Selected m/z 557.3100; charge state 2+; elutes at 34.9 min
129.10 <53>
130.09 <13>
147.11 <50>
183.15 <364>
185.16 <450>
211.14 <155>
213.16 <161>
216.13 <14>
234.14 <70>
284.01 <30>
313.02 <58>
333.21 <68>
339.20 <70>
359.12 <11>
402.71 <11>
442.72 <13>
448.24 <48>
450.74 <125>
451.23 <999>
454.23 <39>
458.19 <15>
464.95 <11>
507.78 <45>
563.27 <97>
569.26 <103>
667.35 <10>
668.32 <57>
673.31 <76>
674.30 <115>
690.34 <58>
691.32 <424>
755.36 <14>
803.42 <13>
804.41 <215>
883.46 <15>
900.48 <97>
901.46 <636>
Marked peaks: 147.11 (y(1) +K), 234.14 (y(2) +S), 333.21 (y(3) +V), 448.24 (y(4) +N[Deamidated]), 563.27 (y(5) +D), 691.32 (y(6) +Q), 804.41 (y(7) +I), 402.71 (y(7)(2+)), 901.46 (y(8) +P), 451.23 (y(8)(2+)), 507.78 (y(9)(2+) +L), 213.16 (b(2) +VL), 129.10 (y(1)-H2O), 130.09 (y(1)-NH3), 216.13 (y(2)-H2O), 673.31 (y(6)-H2O), 674.30 (y(6)-NH3), 442.72 (y(8)-NH3(2+)), 185.16 (a(2)), 183.15 (internal LP-CO), 211.14 (internal LP), 339.20 (internal PIQ), 359.12 (internal QDN[Deamidated]), 454.23 (internal PIQD), 458.19 (internal QDN[Deamidated]V), 569.26 (internal PIQDN[Deamidated]), 668.32 (internal PIQDN[Deamidated]V)
Putative IDs:
  VLPIQDN[Deamidated]VSK	0.99
Modifications: deamidation on N7
Chemical formula: C49H84N12O17
Calculated monoisotopic mass: 1112.6077 Da
Mass error: -2.1 ppm
Share of listed intensity explained: 91%
Protein match: Protein FAM114A2 (FAM114A2, Q9NRY5)
Protein positions: 66-75
Protein's organism: Homo sapiens
Observed mass: 1112.605 Da
Order not shown by the fragments: none

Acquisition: Sample origin: Homo sapiens. Enzyme: trypsin. Fragmentation | HCD.